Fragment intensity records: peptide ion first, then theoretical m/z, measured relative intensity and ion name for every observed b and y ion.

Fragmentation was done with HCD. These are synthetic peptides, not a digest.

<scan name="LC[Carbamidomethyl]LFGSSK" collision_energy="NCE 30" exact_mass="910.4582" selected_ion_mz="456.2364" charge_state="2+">
<masses>147.1128 234.1448 274.1220 321.1768 378.1983 387.2061 399.6944 525.2667 638.3508 798.3815</masses>
<heights>40 110 490 90 300 50 80 559 999 649</heights>
<ion>"y1" "y2" "b2" "y3" "y4" "b3" "y7^2" "y5" "y6" "y7"</ion>
</scan>

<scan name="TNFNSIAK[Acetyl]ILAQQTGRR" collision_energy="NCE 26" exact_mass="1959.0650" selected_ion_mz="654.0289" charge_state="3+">
<masses>216.0979 363.1663 408.7254 477.2092 521.8094 606.8622 642.3807 698.9228 742.4388 799.4603 872.9945 930.0159</masses>
<heights>220 40 20 10 30 70 310 190 430 589 999 70</heights>
<ion>"b2" "b3" "y7^2" "b4" "y9^2" "y10^2" "y11^2" "y12^2" "y13^2" "y14^2" "y15^2" "y16^2"</ion>
</scan>

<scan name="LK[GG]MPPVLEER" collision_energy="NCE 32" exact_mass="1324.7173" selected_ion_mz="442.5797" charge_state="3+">
<masses>175.1190 244.1385 273.6477 292.6649 304.1616 341.1913 356.2292 371.7083 420.2347 433.2041 487.2697 546.2882 576.3101 584.3224 645.3566 681.3752 742.4094 780.4437 839.4622</masses>
<heights>200 80 20 130 340 40 130 20 40 400 599 999 30 340 230 20 150 80 30</heights>
<ion>"y1" "b3^2" "y4^2" "b4^2" "y2" "b5^2" "b2" "y6^2" "y7^2" "y3" "b3" "y4" "b9^2" "b4" "y5" "b5" "y6" "b6" "y7"</ion>
</scan>

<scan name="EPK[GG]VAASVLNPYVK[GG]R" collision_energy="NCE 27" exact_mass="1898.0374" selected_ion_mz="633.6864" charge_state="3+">
<masses>175.1190 340.1979 388.7243 417.2568 445.7458 448.7455 469.2405 502.2878 505.2875 516.3253 568.3090 639.3461 679.3886 692.3670 710.3832 776.4413 797.4152 890.4843 896.4836 1003.5684 1009.5677 1123.6106</masses>
<heights>60 20 509 70 100 10 20 20 20 140 10 10 150 80 20 999 50 320 120 60 40 20</heights>
<ion>"y1" "y4^2" "y5^2" "y2" "y6^2" "b8^2" "b3" "y7^2" "b9^2" "y3" "b4" "b5" "y4" "b12^2" "b6" "y5" "b7" "y6" "b8" "y7" "b9" "b10"</ion>
</scan>

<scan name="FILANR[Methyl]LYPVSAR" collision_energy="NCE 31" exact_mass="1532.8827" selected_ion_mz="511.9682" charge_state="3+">
<masses>175.1190 261.1598 265.1583 333.1881 432.2565 529.3093 545.3118 580.8304 637.3724 692.3726 693.9144 805.4567 842.5247</masses>
<heights>20 70 20 20 10 110 30 190 999 20 90 20 10</heights>
<ion>"y1" "b2" "y5^2" "y3" "y4" "y5" "y9^2" "y10^2" "y11^2" "y6" "y12^2" "y7" "b7"</ion>
</scan>

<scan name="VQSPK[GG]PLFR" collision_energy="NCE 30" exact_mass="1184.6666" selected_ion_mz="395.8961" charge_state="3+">
<masses>175.1190 228.1343 266.6657 315.1663 322.1874 327.6821 387.7347 412.2191 435.2714 436.2610 479.7771 532.3242 774.4621 871.5148</masses>
<heights>90 190 100 130 100 10 30 10 120 170 40 999 30 30</heights>
<ion>"y1" "b2" "y4^2" "b3" "y2" "b5^2" "y5^2" "b4" "y3" "y6^2" "y7^2" "y4" "y5" "y6"</ion>
</scan>

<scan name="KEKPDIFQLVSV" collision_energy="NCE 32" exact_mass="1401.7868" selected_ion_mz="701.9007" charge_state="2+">
<masses>118.0863 205.1183 258.1448 304.1867 386.2398 429.7396 493.7689 550.3110 598.3195 599.8452 643.3611 711.4036 858.4720 986.5306 1099.6146 1198.6830</masses>
<heights>138 999 154 138 231 46 522 738 123 169 108 261 169 399 446 215</heights>
<ion>"y1" "y2" "b2" "y3" "b3" "b7^2" "b8^2" "b9^2" "b5" "b10^2" "b11^2" "b6" "b7" "b8" "b9" "b10"</ion>
</scan>